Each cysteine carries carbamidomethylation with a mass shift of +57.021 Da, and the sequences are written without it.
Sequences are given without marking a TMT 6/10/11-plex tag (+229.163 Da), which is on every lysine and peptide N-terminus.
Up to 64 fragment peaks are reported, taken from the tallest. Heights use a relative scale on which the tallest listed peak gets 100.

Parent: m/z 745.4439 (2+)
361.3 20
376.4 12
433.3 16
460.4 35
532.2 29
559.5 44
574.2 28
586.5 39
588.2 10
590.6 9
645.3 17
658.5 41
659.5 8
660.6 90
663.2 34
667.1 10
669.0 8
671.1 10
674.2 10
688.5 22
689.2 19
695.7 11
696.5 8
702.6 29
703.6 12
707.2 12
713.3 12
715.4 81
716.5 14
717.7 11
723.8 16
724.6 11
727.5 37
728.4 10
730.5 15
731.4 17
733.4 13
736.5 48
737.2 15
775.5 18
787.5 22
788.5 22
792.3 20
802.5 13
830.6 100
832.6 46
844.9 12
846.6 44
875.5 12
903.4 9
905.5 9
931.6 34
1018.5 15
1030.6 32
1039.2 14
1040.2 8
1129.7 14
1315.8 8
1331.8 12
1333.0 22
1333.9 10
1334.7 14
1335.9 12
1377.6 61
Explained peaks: 361.3 -> b1, 376.4 -> y1, 433.3 -> y2, 460.4 -> b2, 559.5 -> b3, 586.5 -> y4-NH3, 658.5 -> b4, 659.5 -> b4+i, 660.6 -> y5, 715.4 -> b5, 716.5 -> b5+i, 736.5 -> prec-H2O(2+), 775.5 -> y6, 802.5 -> a6, 830.6 -> b6, 832.6 -> y7, 931.6 -> y8, 1030.6 -> y9, 1129.7 -> y10
Peptide: MVVVGN(+0.98)GAVGK
Match probability: 0.99
Competing matches: n/a
Formula: C60[13C]8H118N14[15N]2O18S; Theoretical neutral mass: 1488.8740 Da; Intensity explained: 48%; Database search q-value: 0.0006; Protein: Ras-related protein Rab-23 (RAB23, Q9ULC3); Protein positions: 12-22; Species: Homo sapiens; Measured neutral mass: 1488.873 Da

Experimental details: Sampled organism(s): Homo sapiens. Proteolytic enzyme: trypsin. Acquisition details: instrument Orbitrap Fusion Lumos, fragmentation CID. Fragment tolerance: 0.5 m/z.